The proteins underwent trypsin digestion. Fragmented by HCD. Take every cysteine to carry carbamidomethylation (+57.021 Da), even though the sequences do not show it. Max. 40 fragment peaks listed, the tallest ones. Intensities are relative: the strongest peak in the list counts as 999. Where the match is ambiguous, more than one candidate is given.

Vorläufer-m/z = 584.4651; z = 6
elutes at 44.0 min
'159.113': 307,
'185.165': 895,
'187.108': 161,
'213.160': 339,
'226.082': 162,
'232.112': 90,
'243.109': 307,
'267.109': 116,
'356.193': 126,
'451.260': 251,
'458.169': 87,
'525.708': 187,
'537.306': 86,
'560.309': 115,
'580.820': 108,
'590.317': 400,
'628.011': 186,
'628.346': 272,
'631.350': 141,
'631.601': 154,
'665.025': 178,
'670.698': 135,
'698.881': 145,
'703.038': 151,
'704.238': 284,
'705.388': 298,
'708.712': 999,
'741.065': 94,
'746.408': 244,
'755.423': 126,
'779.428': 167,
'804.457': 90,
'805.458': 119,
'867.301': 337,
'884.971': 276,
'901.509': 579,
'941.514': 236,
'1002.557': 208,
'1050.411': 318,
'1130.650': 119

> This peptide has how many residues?
30 residues long.

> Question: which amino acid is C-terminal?
Lysine (K).

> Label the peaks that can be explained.
705.39: y6
804.46: y7
901.51: y8
451.26: y8(2+)
1002.56: y9
1130.65: y10
698.88: y12(2+)
755.42: y13(2+)
884.97: y15(2+)
590.32: y15(3+)
941.51: y16(2+)
628.01: y16(3+)
670.70: y17(3+)
708.71: y18(3+)
746.41: y19(3+)
779.43: y20(3+)
704.24: b6
867.30: b7
159.11: internal SV-CO
185.17: internal VL-CO
187.11: internal SV
213.16: internal VL
243.11: internal NQ
267.11: internal HE
356.19: internal LNQ
458.17: internal PCAE
628.35: y16(3+) M+1

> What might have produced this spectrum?
  MPCAEDYLSVVLNQLCVLHEKTPVSDRVTK, 0.99

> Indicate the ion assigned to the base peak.
Ion y18(3+) is the peak at m/z 708.712: the last 18 residues (NQLCVLHEKTPVSDRVTK), charge 3+.

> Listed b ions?
b6 and b7.

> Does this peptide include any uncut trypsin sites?
The chain stayed uncut after K21 and R27, which makes 2.

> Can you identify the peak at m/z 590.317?
The peak at m/z 590.317 is y15(3+): the last 15 residues (CVLHEKTPVSDRVTK), charge 3+.